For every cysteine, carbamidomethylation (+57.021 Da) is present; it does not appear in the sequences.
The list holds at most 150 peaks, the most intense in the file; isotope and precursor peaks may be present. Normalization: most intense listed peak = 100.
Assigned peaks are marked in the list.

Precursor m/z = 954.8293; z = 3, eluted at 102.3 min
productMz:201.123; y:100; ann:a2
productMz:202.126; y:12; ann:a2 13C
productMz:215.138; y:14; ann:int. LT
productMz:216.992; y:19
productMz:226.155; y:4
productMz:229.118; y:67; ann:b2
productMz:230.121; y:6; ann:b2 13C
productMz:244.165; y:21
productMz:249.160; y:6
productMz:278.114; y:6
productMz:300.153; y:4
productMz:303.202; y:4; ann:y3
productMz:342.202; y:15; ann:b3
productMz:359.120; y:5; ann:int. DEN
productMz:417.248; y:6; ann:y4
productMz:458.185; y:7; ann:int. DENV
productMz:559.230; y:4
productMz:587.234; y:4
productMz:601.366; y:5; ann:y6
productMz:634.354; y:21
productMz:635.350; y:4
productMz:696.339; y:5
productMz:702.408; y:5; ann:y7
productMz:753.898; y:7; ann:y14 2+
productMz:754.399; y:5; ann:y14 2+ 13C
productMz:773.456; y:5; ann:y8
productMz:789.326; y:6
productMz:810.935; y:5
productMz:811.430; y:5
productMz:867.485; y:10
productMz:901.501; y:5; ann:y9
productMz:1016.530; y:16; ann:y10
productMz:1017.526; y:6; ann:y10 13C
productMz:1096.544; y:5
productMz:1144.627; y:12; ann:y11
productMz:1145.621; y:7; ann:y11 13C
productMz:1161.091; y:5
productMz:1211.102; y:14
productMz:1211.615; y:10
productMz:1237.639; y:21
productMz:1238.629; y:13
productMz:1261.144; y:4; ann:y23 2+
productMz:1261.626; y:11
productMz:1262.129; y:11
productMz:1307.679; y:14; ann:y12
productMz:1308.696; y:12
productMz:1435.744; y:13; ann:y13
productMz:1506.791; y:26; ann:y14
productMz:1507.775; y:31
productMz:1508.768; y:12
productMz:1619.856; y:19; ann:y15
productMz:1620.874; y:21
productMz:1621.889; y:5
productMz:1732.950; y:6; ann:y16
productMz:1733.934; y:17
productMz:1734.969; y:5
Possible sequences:
1. DILTTEDENVIIAQYKDQATALNGVK (confidence 99%)
Mods: none
Formula: C124H204N32O45
Calculated mass: 2861.4658 Da
Explained intensity: 55%
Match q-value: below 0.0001
Source protein: Phosphoribosylaminoimidazole-succinocarboxamide synthase (purC, Q8DWL6)
Protein's organism: Streptococcus mutans

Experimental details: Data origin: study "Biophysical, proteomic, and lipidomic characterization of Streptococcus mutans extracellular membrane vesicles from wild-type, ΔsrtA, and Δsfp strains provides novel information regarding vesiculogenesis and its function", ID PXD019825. Sampled organism(s): Streptococcus mutans serotype C. Recorded for this sample: material: cytoplasmic membrane; medium: Terleckyj defined medium; genotype: sfp deletion. Protein digestion was performed with trypsin. The data come from Q Exactive HF.